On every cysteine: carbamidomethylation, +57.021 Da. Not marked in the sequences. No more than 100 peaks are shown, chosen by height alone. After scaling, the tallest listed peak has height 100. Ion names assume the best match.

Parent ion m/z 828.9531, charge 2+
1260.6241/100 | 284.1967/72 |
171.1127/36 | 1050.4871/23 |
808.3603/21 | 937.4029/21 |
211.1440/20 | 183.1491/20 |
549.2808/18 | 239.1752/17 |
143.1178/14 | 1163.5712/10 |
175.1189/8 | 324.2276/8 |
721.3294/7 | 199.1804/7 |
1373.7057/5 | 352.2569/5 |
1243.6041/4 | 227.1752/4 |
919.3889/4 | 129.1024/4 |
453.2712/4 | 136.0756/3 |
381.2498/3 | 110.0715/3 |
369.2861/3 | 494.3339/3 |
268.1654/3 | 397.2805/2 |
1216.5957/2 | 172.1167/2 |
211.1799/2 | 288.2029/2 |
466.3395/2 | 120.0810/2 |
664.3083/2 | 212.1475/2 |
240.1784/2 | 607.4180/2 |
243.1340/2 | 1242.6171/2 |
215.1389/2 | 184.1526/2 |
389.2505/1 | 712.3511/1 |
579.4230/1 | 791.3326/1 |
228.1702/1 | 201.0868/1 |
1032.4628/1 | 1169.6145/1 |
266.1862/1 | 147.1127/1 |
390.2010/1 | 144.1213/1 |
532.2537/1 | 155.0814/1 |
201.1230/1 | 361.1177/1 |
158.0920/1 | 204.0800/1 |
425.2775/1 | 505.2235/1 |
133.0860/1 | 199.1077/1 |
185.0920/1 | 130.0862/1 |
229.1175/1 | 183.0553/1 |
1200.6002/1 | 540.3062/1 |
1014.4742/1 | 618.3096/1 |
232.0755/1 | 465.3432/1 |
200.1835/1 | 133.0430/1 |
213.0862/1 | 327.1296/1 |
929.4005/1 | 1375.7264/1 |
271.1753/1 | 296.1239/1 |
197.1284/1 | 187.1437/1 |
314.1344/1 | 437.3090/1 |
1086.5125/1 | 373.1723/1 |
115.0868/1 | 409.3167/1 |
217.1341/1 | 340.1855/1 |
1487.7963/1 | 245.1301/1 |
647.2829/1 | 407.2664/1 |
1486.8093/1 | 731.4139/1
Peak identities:
1260.62 → y_11
284.20 → b_3
171.11 → b_2
1050.49 → y_9
808.36 → y_7
937.40 → y_8
211.14 → internal-LP
183.15 → internal-LP-CO
549.28 → y_4
143.12 → a_2
1163.57 → y_10
175.12 → y_1
324.23 → internal-LLP
721.33 → y_6
199.18 → internal-IL-CO
1373.71 → y_12
1243.60 → y_11-NH3
227.18 → internal-IL
919.39 → y_8-H2O
453.27 → internal-PLLE
369.29 → a_4
494.33 → b_5
397.28 → b_4
172.12 → b_2 13C
288.20 → y_2
466.34 → a_5
664.31 → y_5
212.15 → internal-LP 13C
607.42 → b_6
243.13 → internal-LE
1242.62 → y_11-H2O
215.14 → internal-TL
184.15 → internal-LP-CO 13C
389.25 → y_3
579.42 → a_6
791.33 → y_7-NH3
266.19 → b_3-H2O
144.12 → a_2 13C
532.25 → y_4-NH3
158.09 → y_1-NH3
540.31 → internal-PLLES
200.18 → internal-IL-CO 13C
133.04 → immonium C(cam)
271.18 → y_2-NH3
197.13 → internal-TL-H2O
187.14 → internal-TL-CO
437.31 → internal-ILLP
647.28 → y_5-NH3
Rank 1: GILLPLLESGDCTLR (99%)
Molecular formula: C72H125N19O23S | Bonds covered: 13 of 14 | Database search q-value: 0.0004 | Measured neutral mass: 1655.892 Da

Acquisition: Organisms in this study: Spodoptera frugiperda and Trichoplusia ni. Sample conditions: strain: Sf21; material: cells; extract: tryptic peptides, high pH reversed-phase prefractionated; method: MaxQuant Andromeda peak list, HCD FTMS. Proteins were cut into peptides with trypsin. Where isotope peaks gave a fragment's charge, it was converted to its singly charged m/z.